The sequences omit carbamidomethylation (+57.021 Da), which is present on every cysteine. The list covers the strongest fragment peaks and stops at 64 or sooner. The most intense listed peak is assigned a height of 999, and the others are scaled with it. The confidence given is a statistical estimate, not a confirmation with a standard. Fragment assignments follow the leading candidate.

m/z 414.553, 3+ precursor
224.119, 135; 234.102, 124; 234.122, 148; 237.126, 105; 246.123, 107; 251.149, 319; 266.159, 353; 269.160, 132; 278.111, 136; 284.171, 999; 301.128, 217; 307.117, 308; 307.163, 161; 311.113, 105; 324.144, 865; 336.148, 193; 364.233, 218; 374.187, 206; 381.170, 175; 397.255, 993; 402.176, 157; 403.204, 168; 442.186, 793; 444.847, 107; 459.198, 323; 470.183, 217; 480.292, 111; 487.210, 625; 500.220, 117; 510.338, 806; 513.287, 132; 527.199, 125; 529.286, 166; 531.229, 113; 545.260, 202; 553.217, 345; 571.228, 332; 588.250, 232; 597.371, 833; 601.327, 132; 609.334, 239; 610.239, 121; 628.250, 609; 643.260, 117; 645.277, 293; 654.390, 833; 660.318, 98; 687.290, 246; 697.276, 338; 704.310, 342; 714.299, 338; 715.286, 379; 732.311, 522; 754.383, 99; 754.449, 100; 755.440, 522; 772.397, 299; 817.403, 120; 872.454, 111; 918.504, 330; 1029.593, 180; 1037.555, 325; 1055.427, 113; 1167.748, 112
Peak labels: 284.171 = y2+ | 397.255 = y3+ | 324.144 = b2+ | 597.371 = y5+ | 654.390 = y6+ | 510.338 = y4+ | 487.210 = b3+ | 732.311 = b6+ | 755.440 = y7+ | 266.159 = y2-H2O+ | 704.310 = a6+ | 714.299 = b6-H2O+ | 918.504 = y8+ | 1037.555 = y9-H2O+ | 459.198 = HYTG internal | 251.149 = LH internal | 645.277 = b5+ | 588.250 = b4+ | 364.233 = LLH internal | 301.128 = HY internal | 402.176 = HYT internal
Best hit: WHYTGSLLHK (99%)
Mods: none | Explained intensity: 55% | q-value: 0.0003 | Protein match: Eukaryotic translation initiation factor 2A (Eif2a, Q8BJW6) | Position in protein: 390-399 | Species: Mus musculus | Neutral mass: 1240.637 Da | Order not shown by the fragments: W1-H2, H9-K10

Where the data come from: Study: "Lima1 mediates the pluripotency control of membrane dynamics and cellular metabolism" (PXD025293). In terms of species, the sample is from Mus musculus. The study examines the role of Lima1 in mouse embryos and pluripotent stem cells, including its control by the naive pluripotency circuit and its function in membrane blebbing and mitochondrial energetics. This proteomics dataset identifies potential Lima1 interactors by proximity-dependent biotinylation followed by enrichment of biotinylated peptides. Recorded for this sample: treatment: proximity-dependent biotinylation of Lima1 interactors; extract: anti-biotin antibody enrichment of biotinylated peptides. Cleaved with trypsin. What were the spectra measured on? timsTOF Pro. Where isotope peaks gave a fragment's charge, it was converted to its singly charged m/z.